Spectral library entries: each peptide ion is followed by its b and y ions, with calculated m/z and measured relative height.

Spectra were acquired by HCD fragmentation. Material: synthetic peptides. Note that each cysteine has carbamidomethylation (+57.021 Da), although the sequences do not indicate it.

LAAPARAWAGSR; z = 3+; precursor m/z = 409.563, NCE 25
521.781 ... 999 y10^2+; 557.299 ... 745 y11^2+; 486.262 ... 660 y9^2+; 185.128 ... 239 b2; 437.736 ... 47 y8^2+; 256.166 ... 34 b3; 175.119 ... 16 y1; 390.210 ... 14 y4; 319.172 ... 12 y3; 647.326 ... 11 y6;
402.217 ... 5 y7^2+; 576.289 ... 4 y5; 262.151 ... 2 y2; 651.394 ... 1 b7

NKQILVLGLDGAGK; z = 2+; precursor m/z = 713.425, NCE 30
942.562 ... 999 y10; 730.409 ... 858 y8; 617.325 ... 829 y7; 1055.646 ... 801 y11; 371.204 ... 728 b3; 243.145 ... 719 b2; 829.478 ... 700 y9; 1183.704 ... 601 y12; 332.193 ... 474 y4; 484.288 ... 402 b4;
447.220 ... 263 y5; 696.440 ... 247 b6; 597.372 ... 213 b5; 204.134 ... 200 y2; 656.403 ... 154 y13^2+; 560.304 ... 140 y6; 809.524 ... 137 b7; 147.113 ... 62 y1; 275.171 ... 57 y3; 1094.657 ... 37 b10;
866.546 ... 24 b8; 1222.715 ... 19 b12; 979.630 ... 17 b9; 1279.737 ... 12 b13; 640.372 ... 9 b13^2+; 1151.678 ... 7 b11

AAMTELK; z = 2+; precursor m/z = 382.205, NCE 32
260.197 ... 999 y2; 490.287 ... 852 y4; 621.328 ... 822 y5; 143.081 ... 594 b2; 147.113 ... 525 y1; 692.365 ... 372 y6; 389.239 ... 165 y3

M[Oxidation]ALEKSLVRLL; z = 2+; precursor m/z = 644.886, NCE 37
700.472 ... 999 y6; 957.609 ... 843 y8; 828.567 ... 765 y7; 219.080 ... 493 b2; 1070.693 ... 408 y9; 332.164 ... 368 b3; 613.440 ... 174 y5; 500.355 ... 167 y4; 401.287 ... 141 y3; 571.369 ... 111 y10^2+;
535.850 ... 99 y9^2+; 1141.730 ... 97 y10; 414.787 ... 84 y7^2+; 522.797 ... 56 b9^2+; 245.186 ... 52 y2; 132.102 ... 44 y1; 479.308 ... 40 y8^2+; 461.206 ... 36 b4

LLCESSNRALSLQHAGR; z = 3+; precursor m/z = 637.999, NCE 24
843.410 ... 999 y15^2+; 763.395 ... 260 y14^2+; 227.175 ... 166 b2; 698.874 ... 166 y13^2+; 899.952 ... 112 y16^2+; 768.411 ... 87 y7; 516.249 ... 84 b4; 516.251 ... 84 b9^2+; 440.236 ... 82 y4; 387.206 ... 77 b3;
568.295 ... 73 y5; 655.358 ... 63 y12^2+; 616.309 ... 41 b11^2+; 681.379 ... 39 y6; 572.793 ... 35 b10^2+; 303.178 ... 28 y3; 384.709 ... 24 y7^2+; 805.409 ... 22 b14^2+; 441.251 ... 16 y8^2+; 341.193 ... 15 y6^2+;
881.495 ... 15 y8; 480.732 ... 14 b8^2+; 736.880 ... 12 b13^2+; 1144.578 ... 12 b10; 672.851 ... 10 b12^2+; 611.842 ... 10 y11^2+; 232.140 ... 9 y2

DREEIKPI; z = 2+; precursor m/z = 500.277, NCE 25
771.400 ... 999 b6; 229.155 ... 929 y2; 434.730 ... 183 b7^2+; 643.305 ... 129 b5; 442.764 ... 110 y7^2+; 530.221 ... 77 b4; 357.250 ... 40 y3; 470.334 ... 20 y4; 728.419 ... 7 y6; 272.135 ... 7 b2;
401.178 ... 5 b3; 386.203 ... 5 b6^2+